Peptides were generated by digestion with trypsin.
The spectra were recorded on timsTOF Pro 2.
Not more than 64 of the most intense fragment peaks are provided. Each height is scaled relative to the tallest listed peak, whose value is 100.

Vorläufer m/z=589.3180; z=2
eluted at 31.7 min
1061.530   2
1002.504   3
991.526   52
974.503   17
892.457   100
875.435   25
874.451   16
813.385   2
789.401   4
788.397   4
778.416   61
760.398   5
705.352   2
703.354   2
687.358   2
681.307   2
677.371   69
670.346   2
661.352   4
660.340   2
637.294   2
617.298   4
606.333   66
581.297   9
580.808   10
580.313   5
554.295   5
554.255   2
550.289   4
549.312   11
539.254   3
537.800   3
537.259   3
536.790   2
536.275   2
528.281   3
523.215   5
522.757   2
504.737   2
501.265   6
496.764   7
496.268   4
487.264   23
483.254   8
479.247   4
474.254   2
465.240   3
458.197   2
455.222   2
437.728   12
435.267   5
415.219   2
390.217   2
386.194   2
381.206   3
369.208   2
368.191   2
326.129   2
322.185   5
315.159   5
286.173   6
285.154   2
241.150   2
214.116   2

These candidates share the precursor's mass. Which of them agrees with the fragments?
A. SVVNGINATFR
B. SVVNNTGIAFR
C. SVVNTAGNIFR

C, that is, SVVNTAGNIFR.

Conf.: 0.99
Matched peaks: 892.457: y8; 677.371: y6; 606.333: y5; 778.416: y7; 991.526: y9; 875.435: y8-NH3; 487.264: y9-H2O(2+); 974.503: y9-NH3; 874.451: y8-H2O; 437.728: y8-H2O(2+); 549.312: y4; 580.808: parent-NH3(2+); 483.254: b5-H2O; 501.265: b5; 286.173: b3; 580.313: parent-H2O(2+); 554.295: b6-H2O; 435.267: y3; 760.398: y7-H2O; 322.185: y2; 496.268: y9(2+); 214.116: int VN; 285.154: int GNI; 660.340: y6-NH3; 536.790: y10-H2O(2+)